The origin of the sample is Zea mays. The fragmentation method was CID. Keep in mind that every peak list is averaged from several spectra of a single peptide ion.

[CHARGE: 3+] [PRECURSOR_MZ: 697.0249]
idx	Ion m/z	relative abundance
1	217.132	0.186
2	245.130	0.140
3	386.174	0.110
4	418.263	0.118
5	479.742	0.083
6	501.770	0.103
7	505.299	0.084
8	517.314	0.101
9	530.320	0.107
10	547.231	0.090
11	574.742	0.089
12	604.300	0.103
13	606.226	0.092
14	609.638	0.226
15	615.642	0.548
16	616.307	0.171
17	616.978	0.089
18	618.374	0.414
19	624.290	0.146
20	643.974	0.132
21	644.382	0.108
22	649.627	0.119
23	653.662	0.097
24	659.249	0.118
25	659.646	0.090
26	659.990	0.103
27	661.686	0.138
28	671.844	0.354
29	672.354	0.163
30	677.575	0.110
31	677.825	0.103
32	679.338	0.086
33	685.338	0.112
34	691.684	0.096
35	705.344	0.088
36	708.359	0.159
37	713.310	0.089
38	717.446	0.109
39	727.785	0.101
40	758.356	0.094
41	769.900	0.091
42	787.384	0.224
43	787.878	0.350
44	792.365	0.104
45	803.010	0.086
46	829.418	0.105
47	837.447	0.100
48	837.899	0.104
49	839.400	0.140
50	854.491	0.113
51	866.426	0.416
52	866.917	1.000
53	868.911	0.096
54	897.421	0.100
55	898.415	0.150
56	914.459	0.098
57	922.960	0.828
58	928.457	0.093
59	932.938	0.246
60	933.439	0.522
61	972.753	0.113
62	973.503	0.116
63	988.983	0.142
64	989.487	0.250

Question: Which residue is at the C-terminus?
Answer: Lysine, symbol K.

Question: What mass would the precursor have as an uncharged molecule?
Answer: Result 2088.053 Da; calc: (m/z − 1.00728) × 3.

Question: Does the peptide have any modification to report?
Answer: Yes: carbamidomethylation on C6 and carbamidomethylation on C12.

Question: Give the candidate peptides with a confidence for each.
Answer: IMLGTC[+57.0215]ASGIAC[+57.0215]HVLSATVK - confident, 99%

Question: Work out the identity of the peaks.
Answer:
* 217.132 = a2
* 245.130 = b2
* 418.263 = y4
* 505.299 = y5
* 615.642 = y18^3
* 618.374 = y6
* 671.844 = y13^2
* 672.354 = y13^2+i
* 717.446 = y7
* 787.384 = y15^2
* 787.878 = y15^2+i
* 829.418 = y16-NH3^2
* 837.447 = y8-NH3
* 837.899 = y16^2
* 854.491 = y8
* 866.426 = y17^2
* 914.459 = y18-NH3^2
* 922.960 = y18^2